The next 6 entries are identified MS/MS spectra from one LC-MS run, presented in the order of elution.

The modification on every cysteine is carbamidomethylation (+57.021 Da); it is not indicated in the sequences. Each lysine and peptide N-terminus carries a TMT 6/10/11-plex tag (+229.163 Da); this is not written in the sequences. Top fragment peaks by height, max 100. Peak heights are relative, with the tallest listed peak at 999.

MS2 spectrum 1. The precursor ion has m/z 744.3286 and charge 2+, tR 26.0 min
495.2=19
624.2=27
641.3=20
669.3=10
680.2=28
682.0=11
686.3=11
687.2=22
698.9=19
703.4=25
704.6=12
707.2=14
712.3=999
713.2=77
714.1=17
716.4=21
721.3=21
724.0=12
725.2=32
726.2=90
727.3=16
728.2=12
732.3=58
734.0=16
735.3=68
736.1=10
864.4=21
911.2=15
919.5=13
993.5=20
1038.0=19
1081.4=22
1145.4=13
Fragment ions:
| m/z | ion |
|---|---|
| 495.2 | y3+ +CCR |
| 624.2 | y4+ +E |
| 864.4 | b6+ |
| 993.5 | b7+ +E |
Match: LM[+15.9949]SSAEECCR
Match confidence: 90%
Elemental formula: C54[13C]4H99N16[15N]O22S3 | Matched intensity: 5% | Backbone bonds with an ion: 2 of 9 | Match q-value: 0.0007 | Source protein: Integrator complex subunit 1 (INTS1, Q8N201) | Taxon: Homo sapiens

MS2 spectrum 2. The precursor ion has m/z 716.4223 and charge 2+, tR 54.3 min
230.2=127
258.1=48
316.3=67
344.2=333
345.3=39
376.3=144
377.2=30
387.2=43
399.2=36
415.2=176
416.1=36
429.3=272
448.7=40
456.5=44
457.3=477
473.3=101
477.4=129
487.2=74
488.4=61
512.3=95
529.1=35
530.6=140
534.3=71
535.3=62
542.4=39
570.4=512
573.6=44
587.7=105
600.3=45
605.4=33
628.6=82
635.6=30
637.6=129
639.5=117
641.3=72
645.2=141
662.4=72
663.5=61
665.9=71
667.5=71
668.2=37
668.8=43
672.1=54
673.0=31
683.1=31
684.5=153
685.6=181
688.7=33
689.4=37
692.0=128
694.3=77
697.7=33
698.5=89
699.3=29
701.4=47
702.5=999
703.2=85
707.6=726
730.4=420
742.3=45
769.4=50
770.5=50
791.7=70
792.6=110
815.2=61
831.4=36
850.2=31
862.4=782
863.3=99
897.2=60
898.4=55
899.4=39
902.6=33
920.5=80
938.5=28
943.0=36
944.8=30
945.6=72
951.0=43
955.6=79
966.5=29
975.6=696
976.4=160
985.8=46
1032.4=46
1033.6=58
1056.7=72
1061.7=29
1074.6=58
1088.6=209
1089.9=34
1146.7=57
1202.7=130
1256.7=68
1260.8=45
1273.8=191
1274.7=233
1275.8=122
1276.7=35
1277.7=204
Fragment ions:
| m/z | ion |
|---|---|
| 376.3 | y1+ +K |
| 477.4 | y2+ +T |
| 605.4 | y3+ +Q |
| 702.5 | y4+ +P |
| 862.4 | y5+ +C |
| 975.6 | y6+ +I |
| 1088.6 | y7+ +I |
| 344.2 | b1+ +N |
| 457.3 | b2+ +I |
| 570.4 | b3+ +I |
| 730.4 | b4+ +C |
| 955.6 | b6+ +PQ |
| 1056.7 | b7+ +T |
| 938.5 | b6-NH3+ |
| 429.3 | a2+ |
| 542.4 | a3+ |
| 707.6 | parent-H2O++ |
| 377.2 | y1+ isotope |
| 863.3 | y5+ isotope |
| 976.4 | y6+ isotope |
Match: NIICPQTK
Match confidence: 99%
Elemental formula: C57[13C]8H112N14[15N]2O17S | Matched intensity: 52% | Backbone bonds with an ion: 7 of 7 | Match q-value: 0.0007 | Source protein: Isoform 3 of Dystonin (DST, Q03001-3) | Taxon: Homo sapiens

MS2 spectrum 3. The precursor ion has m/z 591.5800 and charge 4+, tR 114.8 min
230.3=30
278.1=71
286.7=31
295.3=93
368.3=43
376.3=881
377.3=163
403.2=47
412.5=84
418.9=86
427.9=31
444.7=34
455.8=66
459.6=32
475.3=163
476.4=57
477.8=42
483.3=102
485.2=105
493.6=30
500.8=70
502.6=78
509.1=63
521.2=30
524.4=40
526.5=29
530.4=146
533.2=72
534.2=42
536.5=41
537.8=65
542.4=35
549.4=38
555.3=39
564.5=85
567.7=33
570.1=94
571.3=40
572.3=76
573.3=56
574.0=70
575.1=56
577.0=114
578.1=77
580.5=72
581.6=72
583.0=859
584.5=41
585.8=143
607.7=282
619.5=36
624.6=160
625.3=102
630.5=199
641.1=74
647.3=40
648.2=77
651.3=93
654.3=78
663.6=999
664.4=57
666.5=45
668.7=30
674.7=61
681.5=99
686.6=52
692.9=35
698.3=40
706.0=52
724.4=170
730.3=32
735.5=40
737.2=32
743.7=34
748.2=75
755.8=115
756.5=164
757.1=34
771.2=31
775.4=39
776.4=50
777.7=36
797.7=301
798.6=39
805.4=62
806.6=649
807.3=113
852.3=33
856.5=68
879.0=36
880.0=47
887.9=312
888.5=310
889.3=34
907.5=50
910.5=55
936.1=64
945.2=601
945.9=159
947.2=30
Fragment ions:
| m/z | ion |
|---|---|
| 376.3 | y1+ +K |
| 475.3 | y2+ +V |
| 295.3 | y3++ +N |
| 530.4 | y11+++ |
| 775.4 | b5+ |
| 888.5 | b6+ +L |
| 755.8 | b11++ |
| 806.6 | b12++ +T |
| 887.9 | b13++ +Y |
| 945.2 | b14++ +N |
| 564.5 | b8-H2O++ |
| 797.7 | b12-H2O++ |
| 476.4 | y2+ isotope |
| 889.3 | b6+ isotope |
Match: FGVLELQEHLDTYNVK
Match confidence: 99%
Elemental formula: C103[13C]8H173N23[15N]2O31 | Matched intensity: 34% | Backbone bonds with an ion: 7 of 15 | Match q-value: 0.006 | Source protein: Protein furry homolog-like (FRYL, O94915) | Taxon: Homo sapiens

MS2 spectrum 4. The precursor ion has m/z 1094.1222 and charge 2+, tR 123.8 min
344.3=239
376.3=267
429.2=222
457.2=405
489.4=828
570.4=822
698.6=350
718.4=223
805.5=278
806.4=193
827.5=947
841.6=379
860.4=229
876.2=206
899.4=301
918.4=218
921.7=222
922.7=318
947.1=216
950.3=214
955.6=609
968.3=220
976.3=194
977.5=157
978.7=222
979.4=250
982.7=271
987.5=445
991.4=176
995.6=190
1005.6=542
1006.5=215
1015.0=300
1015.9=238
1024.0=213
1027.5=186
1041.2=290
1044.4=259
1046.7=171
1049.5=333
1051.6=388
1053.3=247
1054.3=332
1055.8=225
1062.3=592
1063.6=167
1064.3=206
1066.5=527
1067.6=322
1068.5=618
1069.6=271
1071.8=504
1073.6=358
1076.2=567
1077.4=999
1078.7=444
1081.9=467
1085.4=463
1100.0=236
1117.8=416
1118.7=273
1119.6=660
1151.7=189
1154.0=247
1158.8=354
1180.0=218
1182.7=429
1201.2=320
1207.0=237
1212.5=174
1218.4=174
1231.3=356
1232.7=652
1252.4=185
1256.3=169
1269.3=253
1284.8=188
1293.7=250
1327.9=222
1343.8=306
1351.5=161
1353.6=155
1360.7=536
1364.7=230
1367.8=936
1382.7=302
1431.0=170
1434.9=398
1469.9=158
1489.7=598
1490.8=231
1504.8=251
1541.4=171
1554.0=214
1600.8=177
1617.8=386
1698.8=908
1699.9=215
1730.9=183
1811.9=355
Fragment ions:
| m/z | ion |
|---|---|
| 376.3 | y1+ +K |
| 489.4 | y2+ +I |
| 718.4 | y4+ +ND |
| 805.5 | y5+ +S |
| 918.4 | y6+ +L |
| 1005.6 | y7+ +S |
| 1119.6 | y8+ +N |
| 1232.7 | y9+ +L |
| 1360.7 | y10+ +Q |
| 1489.7 | y11+ +E |
| 1617.8 | y12+ +Q |
| 1730.9 | y13+ +L |
| 922.7 | y14++ +L |
| 344.3 | b1+ +N |
| 457.2 | b2+ +L |
| 570.4 | b3+ +L |
| 698.6 | b4+ +Q |
| 827.5 | b5+ +E |
| 955.6 | b6+ +Q |
| 1068.5 | b7+ +L |
| 1182.7 | b8+ +N |
| 1382.7 | b10+ +SL |
| 1469.9 | b11+ +S |
| 1698.8 | b13+ +ND |
| 1811.9 | b14+ +I |
| 1600.8 | y12-NH3+ |
| 1364.7 | b10-H2O+ |
| 429.2 | a2+ |
| 1085.4 | parent-H2O++ |
| 1006.5 | y7+ isotope |
| 1069.6 | b7+ isotope |
| 1490.8 | y11+ isotope |
| 1699.9 | b13+ isotope |
Match: NLLQEQLNSLSNDIK
Match confidence: 99%
Elemental formula: C89[13C]8H165N23[15N]2O31 | Matched intensity: 41% | Backbone bonds with an ion: 13 of 14 | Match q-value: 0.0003 | Source protein: WD repeat-containing protein 11 (WDR11, Q9BZH6) | Taxon: Homo sapiens

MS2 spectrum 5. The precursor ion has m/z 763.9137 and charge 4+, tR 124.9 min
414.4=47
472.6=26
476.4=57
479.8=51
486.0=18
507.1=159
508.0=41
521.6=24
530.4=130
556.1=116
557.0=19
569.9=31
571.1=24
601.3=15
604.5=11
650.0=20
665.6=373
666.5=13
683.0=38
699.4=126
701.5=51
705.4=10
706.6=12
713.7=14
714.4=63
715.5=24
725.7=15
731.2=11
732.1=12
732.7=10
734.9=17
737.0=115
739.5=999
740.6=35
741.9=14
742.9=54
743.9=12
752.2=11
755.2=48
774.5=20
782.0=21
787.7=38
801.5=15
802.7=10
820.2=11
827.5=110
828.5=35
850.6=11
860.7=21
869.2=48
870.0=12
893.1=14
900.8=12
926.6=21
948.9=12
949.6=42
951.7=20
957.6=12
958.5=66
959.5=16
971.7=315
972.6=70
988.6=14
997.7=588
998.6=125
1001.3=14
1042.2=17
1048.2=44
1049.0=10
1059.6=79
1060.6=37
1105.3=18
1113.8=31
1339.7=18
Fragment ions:
| m/z | ion |
|---|---|
| 701.5 | y10++ |
| 737.0 | y11++ +A |
| 787.7 | y12++ +T |
| 869.2 | y13++ +Y |
| 997.7 | y15++ +PC |
| 665.6 | y15+++ |
| 1048.2 | y16++ +T |
| 699.4 | y16+++ |
| 1113.8 | y17++ +M |
| 714.4 | b5+ |
| 827.5 | b6+ +L |
| 958.5 | b7+ +M |
| 1059.6 | b8+ +T |
| 530.4 | b8++ |
| 782.0 | b12-H2O++ |
| 715.5 | b5+ isotope |
| 828.5 | b6+ isotope |
| 959.5 | b7+ isotope |
| 1060.6 | b8+ isotope |
Match: AENGLLMTPCYTANFVAPEVLKR
Match confidence: 99%
Elemental formula: C131[13C]8H224N32[15N]2O38S2 | Matched intensity: 41% | Backbone bonds with an ion: 8 of 22 | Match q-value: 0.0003

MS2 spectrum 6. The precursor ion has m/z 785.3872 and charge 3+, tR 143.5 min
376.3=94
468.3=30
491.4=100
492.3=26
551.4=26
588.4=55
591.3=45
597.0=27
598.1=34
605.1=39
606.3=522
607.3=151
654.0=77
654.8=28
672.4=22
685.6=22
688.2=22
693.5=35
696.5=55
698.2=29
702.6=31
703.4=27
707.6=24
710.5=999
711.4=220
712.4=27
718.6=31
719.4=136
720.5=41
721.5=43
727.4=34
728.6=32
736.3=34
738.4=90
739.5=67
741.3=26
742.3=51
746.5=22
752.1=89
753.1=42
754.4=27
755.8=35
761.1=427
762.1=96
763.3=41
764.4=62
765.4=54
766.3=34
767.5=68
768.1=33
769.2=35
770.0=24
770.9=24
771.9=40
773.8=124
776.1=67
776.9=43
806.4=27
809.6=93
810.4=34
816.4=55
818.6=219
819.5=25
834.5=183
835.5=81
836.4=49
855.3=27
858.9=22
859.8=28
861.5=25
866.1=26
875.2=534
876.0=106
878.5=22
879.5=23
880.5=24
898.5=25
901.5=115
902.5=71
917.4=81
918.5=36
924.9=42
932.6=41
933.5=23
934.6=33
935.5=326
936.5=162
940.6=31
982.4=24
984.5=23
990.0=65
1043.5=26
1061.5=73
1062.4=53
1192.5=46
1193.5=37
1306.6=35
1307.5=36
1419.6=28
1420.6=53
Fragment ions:
| m/z | ion |
|---|---|
| 376.3 | y1+ +K |
| 491.4 | y2+ +D |
| 606.3 | y3+ +D |
| 719.4 | y4+ +I |
| 834.5 | y5+ +D |
| 935.5 | y6+ +T |
| 727.4 | y10++ |
| 591.3 | b3+ +FDV |
| 738.4 | b4+ +F |
| 901.5 | b5+ +Y |
| 1061.5 | b6+ +C |
| 1192.5 | b7+ +M |
| 1306.6 | b8+ +N |
| 1419.6 | b9+ +I |
| 710.5 | b9++ |
| 761.1 | b10++ +T |
| 818.6 | b11++ +D |
| 875.2 | b12++ +I |
| 917.4 | y6-H2O+ |
| 1043.5 | b6-H2O+ |
| 752.1 | b10-H2O++ |
| 607.3 | y3+ isotope |
| 835.5 | y5+ isotope |
| 902.5 | b5+ isotope |
| 936.5 | y6+ isotope |
| 1062.4 | b6+ isotope |
| 1193.5 | b7+ isotope |
| 1307.5 | b8+ isotope |
Match: FDVFYCMNITDIDDK
Match confidence: 99%
Elemental formula: C100[13C]8H162N20[15N]2O32S2 | Matched intensity: 61% | Backbone bonds with an ion: 12 of 14 | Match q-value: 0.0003 | Source protein: Cysteine--tRNA ligase, cytoplasmic (CARS1, P49589) | Taxon: Homo sapiens

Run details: The sample analysed here came from Homo sapiens. The sample: fraction: 18. Digestion protease: trypsin. Fragmentation by CID; spectra measured on Orbitrap Fusion Lumos. Fragments were measured at unit resolution, so match them within 0.5 m/z.